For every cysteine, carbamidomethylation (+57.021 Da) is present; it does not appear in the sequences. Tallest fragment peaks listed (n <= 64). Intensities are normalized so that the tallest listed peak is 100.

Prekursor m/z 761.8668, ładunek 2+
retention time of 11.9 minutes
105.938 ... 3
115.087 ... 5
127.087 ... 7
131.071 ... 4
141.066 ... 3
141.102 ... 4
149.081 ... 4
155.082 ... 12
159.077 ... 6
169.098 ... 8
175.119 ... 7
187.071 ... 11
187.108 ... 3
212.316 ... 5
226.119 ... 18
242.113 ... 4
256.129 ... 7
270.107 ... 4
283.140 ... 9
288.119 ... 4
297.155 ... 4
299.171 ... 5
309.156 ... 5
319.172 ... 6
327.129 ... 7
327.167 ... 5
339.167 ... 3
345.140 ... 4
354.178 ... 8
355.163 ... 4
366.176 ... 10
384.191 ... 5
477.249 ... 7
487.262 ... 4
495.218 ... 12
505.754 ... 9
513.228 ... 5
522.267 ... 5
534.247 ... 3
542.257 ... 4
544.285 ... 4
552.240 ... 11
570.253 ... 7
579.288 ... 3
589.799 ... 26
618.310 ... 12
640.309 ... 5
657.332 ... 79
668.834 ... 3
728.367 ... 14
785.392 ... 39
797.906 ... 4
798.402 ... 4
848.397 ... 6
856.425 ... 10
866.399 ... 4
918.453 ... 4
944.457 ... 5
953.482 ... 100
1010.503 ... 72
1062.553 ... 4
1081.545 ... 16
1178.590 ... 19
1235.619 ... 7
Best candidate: GETGPAGPSGAPGP(ox)AGAR
Probability correct: 0.45
Not ruled out: none
Neutral mass: 1521.719 Da
Annotated peaks: 127.087 (internal GP-CO) | 141.102 (internal PA-CO) | 155.082 (internal GP) | 159.077 (a2) | 169.098 (internal PA) | 175.119 (y1) | 187.071 (b2) | 226.119 (internal GPA) | 242.113 (internal GPS) | 256.129 (internal TGP) | 270.107 (b3-H2O) | 283.140 (internal GPAG) | 288.119 (b3) | 327.129 (b4-H2O) | 327.167 (internal TGPA) | 339.167 (internal APGP(ox)) | 345.140 (b4) | 477.249 (y11^2+) | 487.262 (y5) | 495.218 (b6-H2O) | 505.754 (y12^2+) | 513.228 (b6) | 542.257 (a7) | 544.285 (y6) | 552.240 (b7-H2O) | 570.253 (b7) | 589.799 (y14^2+) | 618.310 (y15^2+) | 668.834 (y16^2+) | 856.425 (y10) | 953.482 (y11) | 1010.503 (y12) | 1081.545 (y13) | 1178.590 (y14) | 1235.619 (y15)

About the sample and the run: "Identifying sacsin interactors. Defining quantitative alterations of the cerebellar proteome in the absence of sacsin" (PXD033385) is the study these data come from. Organisms in this study: Homo sapiens and Mus musculus. Conditions of this sample: strain: SH-SY5Y; material: SH-SY5Y cells differentiated into neurons; genotype: wild type; treatment: anti-sacsin immunoprecipitation; extract: sacsin immunoprecipitation eluate; method: Q Exactive HF. Protein digestion was performed with trypsin. Dissociation method: HCD.